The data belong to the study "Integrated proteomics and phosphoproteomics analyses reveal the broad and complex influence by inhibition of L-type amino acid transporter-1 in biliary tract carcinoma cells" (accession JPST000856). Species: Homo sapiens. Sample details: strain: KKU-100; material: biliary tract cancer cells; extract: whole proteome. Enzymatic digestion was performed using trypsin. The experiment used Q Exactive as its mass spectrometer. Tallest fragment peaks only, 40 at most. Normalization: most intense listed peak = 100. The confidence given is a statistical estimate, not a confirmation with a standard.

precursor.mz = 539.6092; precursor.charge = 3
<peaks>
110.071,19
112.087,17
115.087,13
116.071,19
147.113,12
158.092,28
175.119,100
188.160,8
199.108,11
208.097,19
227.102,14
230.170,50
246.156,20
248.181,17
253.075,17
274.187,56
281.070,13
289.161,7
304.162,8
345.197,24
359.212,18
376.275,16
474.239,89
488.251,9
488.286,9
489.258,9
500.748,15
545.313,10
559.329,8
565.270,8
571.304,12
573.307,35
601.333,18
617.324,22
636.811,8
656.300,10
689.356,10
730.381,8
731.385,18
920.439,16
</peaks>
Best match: [TMT6plex]-N[Deamidated]SRPEAN[Deamidated]EALER
Certainty: 0.50
Precursor neutral mass: 1615.806 Da
Fragment matches:
| m/z | ion |
|---|---|
| 175.119 | y1 +R |
| 304.162 | y2 +E |
| 488.286 | y4 +AL |
| 617.324 | y5 +E |
| 636.811 | y11²⁺ |
| 345.197 | b1 +[TMT6plex]-N[Deamidated] |
| 500.748 | b7²⁺ |
| 565.270 | b8²⁺ +E |
| 158.092 | y1-NH3 |
| 571.304 | b3-NH3 |
| 112.087 | Imm-R-NH3 |
| 230.170 | whole tag |